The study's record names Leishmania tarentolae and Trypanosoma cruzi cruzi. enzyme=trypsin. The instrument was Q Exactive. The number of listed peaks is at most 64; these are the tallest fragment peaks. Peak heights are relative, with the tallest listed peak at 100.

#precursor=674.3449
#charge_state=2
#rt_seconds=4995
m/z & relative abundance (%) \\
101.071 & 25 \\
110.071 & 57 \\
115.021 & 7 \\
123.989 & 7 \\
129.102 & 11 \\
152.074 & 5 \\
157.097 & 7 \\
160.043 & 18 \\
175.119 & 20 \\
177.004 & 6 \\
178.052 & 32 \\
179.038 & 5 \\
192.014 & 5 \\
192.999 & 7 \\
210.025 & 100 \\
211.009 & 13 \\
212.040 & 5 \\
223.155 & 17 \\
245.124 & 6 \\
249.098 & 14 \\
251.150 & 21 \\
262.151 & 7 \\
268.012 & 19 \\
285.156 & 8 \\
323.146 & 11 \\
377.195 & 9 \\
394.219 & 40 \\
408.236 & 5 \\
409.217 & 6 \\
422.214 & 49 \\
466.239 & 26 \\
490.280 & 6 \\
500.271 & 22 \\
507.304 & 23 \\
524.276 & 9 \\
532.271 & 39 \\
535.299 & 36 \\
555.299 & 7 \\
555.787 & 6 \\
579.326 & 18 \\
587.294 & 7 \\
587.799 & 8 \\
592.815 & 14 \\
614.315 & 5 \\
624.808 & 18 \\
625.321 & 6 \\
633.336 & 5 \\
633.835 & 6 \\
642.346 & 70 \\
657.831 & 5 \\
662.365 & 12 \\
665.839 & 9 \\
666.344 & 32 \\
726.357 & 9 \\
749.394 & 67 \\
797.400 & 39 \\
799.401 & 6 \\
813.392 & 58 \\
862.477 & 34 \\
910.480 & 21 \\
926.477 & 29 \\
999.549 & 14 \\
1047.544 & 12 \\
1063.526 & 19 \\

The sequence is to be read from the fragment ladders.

A neutral mass of 1346.675 Da follows from the precursor at m/z 674.3449 with charge 2+.

Reading from the C-terminal end, the y series starts at water plus a proton (19.018):
y1 175.119: +156.101 = R
y2 262.151: +87.032 = S
y3 409.217: +147.066 = F
y4 466.239: +57.022 = G
y5 579.326: +113.087 = L/I
y6 726.357: +147.031 = M(+15.99)
y7 813.392: +87.035 = S
y8 926.477: +113.085 = L/I
y9 1063.526: +137.049 = H
Step from the last y ion to MH+: 284.16 = possibly Q + R (order not shown)

b series (read from the N-terminus; start 1.007, a proton):
b 157.097: +156.090 = possibly R, or G + V (order not shown)
b 285.156: +128.059 = Q
b 422.214: +137.058 = H
b 535.299: +113.085 = L/I

Partial sequence: [156.090 Da]QHLSM(+15.99)LGFSR. Mass does not tell L from I, so L stands for either.

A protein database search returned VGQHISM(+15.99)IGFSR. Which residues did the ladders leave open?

156.090 = VG (calculated 156.090)
The peptide's calculated mass is 1346.677 Da.

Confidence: 0.99
Peak identities: 175.119 -> y1+; 262.151 -> y2+; 409.217 -> y3+; 466.239 -> y4+; 579.326 -> y5+; 726.357 -> y6+; 813.392 -> y7+; 926.477 -> y8+; 1063.526 -> y9+; 532.271 -> y9++; 624.808 -> y11++; 157.097 -> b2+; 285.156 -> b3+; 422.214 -> b4+; 535.299 -> b5+; 587.294 -> b11++; 245.124 -> y2-NH3+; 662.365 -> y6-CH4SO+; 749.394 -> y7-CH4SO+; 862.477 -> y8-CH4SO+; 500.271 -> y9-CH4SO++; 592.815 -> y11-CH4SO++; 129.102 -> a2+; 394.219 -> a4+; 507.304 -> a5+; 642.346 -> precursor-CH4SO++; 665.839 -> precursor-NH3++; 323.146 -> int GQH; 101.071 -> immonium Q; 110.071 -> immonium H; 587.799 -> b11++ M+1